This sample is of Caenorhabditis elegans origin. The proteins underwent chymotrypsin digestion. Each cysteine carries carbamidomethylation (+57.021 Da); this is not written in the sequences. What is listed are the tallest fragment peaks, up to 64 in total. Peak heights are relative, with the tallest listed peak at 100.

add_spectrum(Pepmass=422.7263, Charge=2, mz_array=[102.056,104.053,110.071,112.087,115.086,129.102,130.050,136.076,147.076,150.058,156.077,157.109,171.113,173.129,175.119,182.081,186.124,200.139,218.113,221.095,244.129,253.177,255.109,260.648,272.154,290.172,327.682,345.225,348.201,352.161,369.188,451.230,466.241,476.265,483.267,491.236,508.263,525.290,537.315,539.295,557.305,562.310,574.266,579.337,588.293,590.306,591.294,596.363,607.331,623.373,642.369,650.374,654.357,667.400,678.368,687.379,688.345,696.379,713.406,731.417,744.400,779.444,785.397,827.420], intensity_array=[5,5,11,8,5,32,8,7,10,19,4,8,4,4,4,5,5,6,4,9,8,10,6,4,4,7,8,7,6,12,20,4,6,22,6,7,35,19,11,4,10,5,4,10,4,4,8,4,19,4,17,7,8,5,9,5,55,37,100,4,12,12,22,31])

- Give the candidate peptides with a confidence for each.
  RPDRVAM
How sure: 0.99

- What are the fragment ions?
  104.053 is immonium M; 112.087 is immonium R-NH3; 150.058 is y1; 221.095 is y2; 348.201 is b6^2+; 352.161 is b3-NH3; 369.188 is b3; 476.265 is y4; 508.263 is b4-NH3; 525.290 is b4; 539.295 is int. PDRVA; 574.266 is y5-NH3; 591.294 is y5; 607.331 is b5-NH3; 678.368 is b6-NH3; 688.345 is y6

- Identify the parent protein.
  Probable aconitate hydratase, mitochondrial (aco-2, P34455), residues 89 to 95.

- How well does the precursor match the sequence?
  With a calculated m/z of 422.7265, the error comes to -0.5 ppm.

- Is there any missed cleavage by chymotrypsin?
  No, none.